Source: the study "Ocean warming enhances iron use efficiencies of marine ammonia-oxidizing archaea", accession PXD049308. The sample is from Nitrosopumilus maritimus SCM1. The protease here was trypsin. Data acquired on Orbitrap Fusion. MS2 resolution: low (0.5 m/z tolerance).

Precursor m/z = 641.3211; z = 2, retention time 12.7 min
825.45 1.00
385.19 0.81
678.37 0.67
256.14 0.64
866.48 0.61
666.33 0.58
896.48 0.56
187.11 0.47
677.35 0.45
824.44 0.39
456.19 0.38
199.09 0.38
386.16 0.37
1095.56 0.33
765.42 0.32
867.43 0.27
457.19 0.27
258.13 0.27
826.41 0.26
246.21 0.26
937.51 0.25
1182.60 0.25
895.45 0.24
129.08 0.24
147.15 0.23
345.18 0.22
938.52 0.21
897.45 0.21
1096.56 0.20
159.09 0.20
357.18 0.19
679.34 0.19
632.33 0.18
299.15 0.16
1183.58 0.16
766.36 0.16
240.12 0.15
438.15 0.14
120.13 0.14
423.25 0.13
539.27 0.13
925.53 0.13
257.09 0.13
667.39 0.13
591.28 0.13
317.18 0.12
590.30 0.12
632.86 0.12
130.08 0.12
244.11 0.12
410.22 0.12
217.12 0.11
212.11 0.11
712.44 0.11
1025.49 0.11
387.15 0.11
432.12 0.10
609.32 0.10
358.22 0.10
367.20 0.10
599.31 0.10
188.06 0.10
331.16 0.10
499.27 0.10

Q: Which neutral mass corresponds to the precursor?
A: First m/z − 1.00728, then × 2: 1280.628 Da.

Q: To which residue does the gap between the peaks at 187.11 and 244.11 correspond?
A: The two peaks differ by 57.00; this matches glycine (G), residue mass 57.02.

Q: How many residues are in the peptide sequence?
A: The peptide is 13 residues long.

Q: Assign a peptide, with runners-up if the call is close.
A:
1. VSGTATVGGEFEK [0.99]

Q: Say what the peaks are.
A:
- y1, 147.15
- y3, 423.25
- y5, 609.32
- y6, 666.33
- y7, 765.42
- y8, 866.48
- y9, 937.51
- y11, 1095.56
- y12, 1182.60
- b2, 187.11
- b3, 244.11
- b4, 345.18
- y1-H2O, 129.08
- y2-H2O, 258.13
- y5-H2O, 591.28
- b6-H2O, 499.27
- b9-H2O, 712.44
- a2, 159.09
- a4, 317.18
- precursor-H2O 2+, 632.33
- immonium F, 120.13
- y6 M+1, 667.39
- y7 M+1, 766.36
- y8 M+1, 867.43
- y11 M+1, 1096.56
- y12 M+1, 1183.58

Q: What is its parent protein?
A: PEFG-CTERM sorting domain-containing protein (Nmar_1684, A9A2Q3), residues 380 to 392.

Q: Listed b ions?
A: b2, b3 and b4.

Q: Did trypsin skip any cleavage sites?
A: It has none.

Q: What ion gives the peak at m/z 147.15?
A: The ion observed at m/z 147.15 is y1. It represents the last residue (K), charge 1+.